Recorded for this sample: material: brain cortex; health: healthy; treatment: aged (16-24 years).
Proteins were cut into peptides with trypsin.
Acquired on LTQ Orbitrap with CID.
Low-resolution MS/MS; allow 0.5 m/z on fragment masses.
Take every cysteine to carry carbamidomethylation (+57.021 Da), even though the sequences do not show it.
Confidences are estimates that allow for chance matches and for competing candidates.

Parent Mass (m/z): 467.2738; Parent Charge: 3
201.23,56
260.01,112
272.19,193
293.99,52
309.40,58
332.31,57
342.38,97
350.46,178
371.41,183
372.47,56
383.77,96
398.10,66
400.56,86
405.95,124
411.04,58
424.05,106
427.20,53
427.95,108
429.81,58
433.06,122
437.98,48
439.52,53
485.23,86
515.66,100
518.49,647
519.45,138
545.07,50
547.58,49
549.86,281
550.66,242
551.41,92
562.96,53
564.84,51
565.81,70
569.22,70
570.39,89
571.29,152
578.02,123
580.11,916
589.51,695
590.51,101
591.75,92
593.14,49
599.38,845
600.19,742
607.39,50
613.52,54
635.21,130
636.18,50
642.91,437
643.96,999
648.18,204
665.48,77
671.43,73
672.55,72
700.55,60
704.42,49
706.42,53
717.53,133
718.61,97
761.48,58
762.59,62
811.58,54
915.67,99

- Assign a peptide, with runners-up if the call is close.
  IKKDPTQAFVPR
Confidence: 0.99

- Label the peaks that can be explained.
  260.01 y4^2+, 272.19 y2, 342.38 b6^2+ or a3, 371.41 y3, 372.47 y3 M+1, 433.06 b8-H2O^2+, 515.66 b9^2+, 518.49 y4, 519.45 y4 M+1, 580.11 y10^2+, 589.51 y5, 590.51 y5 M+1, 613.52 b11^2+, 643.96 y11^2+, 700.55 y6-NH3, 717.53 y6, 811.58 b7, 915.67 y8

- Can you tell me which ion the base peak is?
  m/z 643.96 is assigned as y11^2+, that is, the last 11 residues (KKDPTQAFVPR), charge 2+.

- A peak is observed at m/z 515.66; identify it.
  The ion b9^2+ gives the peak at m/z 515.66; it corresponds to the first 9 residues (IKKDPTQAF), charge 2+.